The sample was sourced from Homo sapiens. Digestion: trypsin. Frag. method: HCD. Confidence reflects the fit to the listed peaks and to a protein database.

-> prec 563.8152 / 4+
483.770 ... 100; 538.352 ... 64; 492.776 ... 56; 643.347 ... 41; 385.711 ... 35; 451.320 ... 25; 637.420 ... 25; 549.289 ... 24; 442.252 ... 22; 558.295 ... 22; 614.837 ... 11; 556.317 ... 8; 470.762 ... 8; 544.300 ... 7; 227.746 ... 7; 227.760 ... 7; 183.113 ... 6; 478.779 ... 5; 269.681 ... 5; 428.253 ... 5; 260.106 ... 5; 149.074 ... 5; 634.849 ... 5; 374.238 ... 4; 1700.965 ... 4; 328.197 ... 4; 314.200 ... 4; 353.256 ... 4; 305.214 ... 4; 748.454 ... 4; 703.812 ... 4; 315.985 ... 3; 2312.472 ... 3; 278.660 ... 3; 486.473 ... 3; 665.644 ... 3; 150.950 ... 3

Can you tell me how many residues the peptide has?
The peptide is 16 residues long.

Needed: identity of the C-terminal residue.
K, that is, lysine.

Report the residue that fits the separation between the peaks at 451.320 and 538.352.
Observed 87.032, residue mass 87.032, matched to serine (S).

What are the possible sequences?
[TMTpro]-GGHVDLTMLGAMQVSK[TMTpro], probability 0.99

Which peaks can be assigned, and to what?
| m/z | ion |
|---|---|
| 260.11 | internal MQ |
| 269.68 | y2^2 |
| 278.66 | b3^2 |
| 305.21 | tag ion |
| 328.20 | b4^2 |
| 374.24 | y4-18^2 |
| 385.71 | b5^2 |
| 442.25 | b6^2 |
| 451.32 | y1 |
| 483.77 | b7-18^2 |
| 492.78 | b7^2 |
| 538.35 | y2 |
| 549.29 | b8-18^2 |
| 556.32 | b3 |
| 558.30 | b8^2 |
| 614.84 | b9^2 |
| 634.85 | y9^2 |
| 637.42 | y3 |
| 643.35 | b10^2 |
| 748.45 | y4-17 |

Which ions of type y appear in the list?
y1, y2, y3 and y9.